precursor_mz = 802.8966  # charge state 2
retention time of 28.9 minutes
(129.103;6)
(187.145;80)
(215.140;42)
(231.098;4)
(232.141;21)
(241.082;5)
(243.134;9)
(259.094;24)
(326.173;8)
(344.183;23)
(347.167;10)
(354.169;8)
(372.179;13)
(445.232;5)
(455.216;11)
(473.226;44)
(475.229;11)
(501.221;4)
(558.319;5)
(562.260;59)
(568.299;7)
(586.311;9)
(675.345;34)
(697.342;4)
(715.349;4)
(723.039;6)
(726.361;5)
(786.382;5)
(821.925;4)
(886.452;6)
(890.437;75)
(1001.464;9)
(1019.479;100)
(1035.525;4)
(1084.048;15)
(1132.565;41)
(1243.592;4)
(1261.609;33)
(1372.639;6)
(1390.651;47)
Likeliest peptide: TIEEIESQISQDGR (firm, 99%)
Modified residues: none; Formula: C65H109N19O28; Backbone bonds with an ion: 10 of 13; Species: Methanococcus maripaludis; Observed mass: 1603.779 Da; Residues the ladder does not order: T1-I2, S7-Q8, G13-R14
Peak annotations:
- 187.145: a2
- 215.140: b2
- 231.098: internal-EE-CO
- 232.141: y2
- 241.082: internal-EE-H2O
- 243.134: internal-IE
- 259.094: internal-EE
- 326.173: b3-H2O
- 344.183: b3
- 347.167: y3
- 354.169: internal-IEE-H2O
- 372.179: internal-IEE
- 445.232: a4
- 455.216: b4-H2O
- 473.226: b4
- 475.229: y4
- 501.221: internal-EEIE
- 558.319: a5
- 562.260: y5
- 568.299: b5-H2O
- 586.311: b5
- 675.345: y6
- 697.342: b6-H2O
- 715.349: b6
- 786.382: y7-NH3
- 890.437: y8
- 1001.464: y9-H2O
- 1019.479: y9
- 1132.565: y10
- 1243.592: y11-H2O
- 1261.609: y11
- 1372.639: y12-H2O
- 1390.651: y12

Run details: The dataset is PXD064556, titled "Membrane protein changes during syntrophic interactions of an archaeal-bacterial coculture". The study covers Nitratidesulfovibrio vulgaris str. Hildenborough and Methanococcus maripaludis S2. Recorded for this sample: material: whole cells; medium: CCMA medium, anaerobic, 37 °C; time: stationary phase. The protein sample was treated with trypsin for digestion. The fragmentation method was HCD, and the measurements were made on Orbitrap Exploris 480.